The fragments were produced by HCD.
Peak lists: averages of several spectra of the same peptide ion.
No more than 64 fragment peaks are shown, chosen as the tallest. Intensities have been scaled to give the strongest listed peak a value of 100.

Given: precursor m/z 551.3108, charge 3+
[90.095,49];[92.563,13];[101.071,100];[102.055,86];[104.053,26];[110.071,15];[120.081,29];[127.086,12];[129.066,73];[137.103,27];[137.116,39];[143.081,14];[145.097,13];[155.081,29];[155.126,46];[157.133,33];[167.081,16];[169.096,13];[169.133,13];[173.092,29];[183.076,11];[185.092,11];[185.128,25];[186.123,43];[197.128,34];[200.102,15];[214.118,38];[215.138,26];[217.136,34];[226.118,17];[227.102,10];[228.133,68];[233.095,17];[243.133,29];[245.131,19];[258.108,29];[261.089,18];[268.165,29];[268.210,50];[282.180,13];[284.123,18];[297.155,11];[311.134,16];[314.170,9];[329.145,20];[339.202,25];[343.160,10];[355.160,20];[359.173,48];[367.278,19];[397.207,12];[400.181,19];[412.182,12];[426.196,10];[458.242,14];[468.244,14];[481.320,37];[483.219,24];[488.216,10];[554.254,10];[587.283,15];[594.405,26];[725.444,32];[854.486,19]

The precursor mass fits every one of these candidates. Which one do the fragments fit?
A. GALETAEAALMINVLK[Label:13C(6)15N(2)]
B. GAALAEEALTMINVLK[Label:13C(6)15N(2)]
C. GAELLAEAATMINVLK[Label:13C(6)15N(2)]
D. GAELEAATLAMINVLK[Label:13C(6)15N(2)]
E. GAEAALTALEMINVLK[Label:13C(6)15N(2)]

Answer: E, GAEAALTALEMINVLK[Label:13C(6)15N(2)].

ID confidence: 0.99
Peak labels: 101.071 a2 | 102.055 Imm-E | 129.066 b2 | 268.210 y2 | 359.173 int MIN | 155.126 y1 | 137.116 y1-H2O | 481.320 y4 | 725.444 y6 | 258.108 b3 | 104.053 Imm-M | 594.405 y5 | 329.145 b4 | 854.486 y7 | 400.181 b5 | 367.278 y3 | 311.134 b4-H2O | 458.242 int MINV | 343.160 int AEAA | 488.216 int EMIN | 314.170 int ALE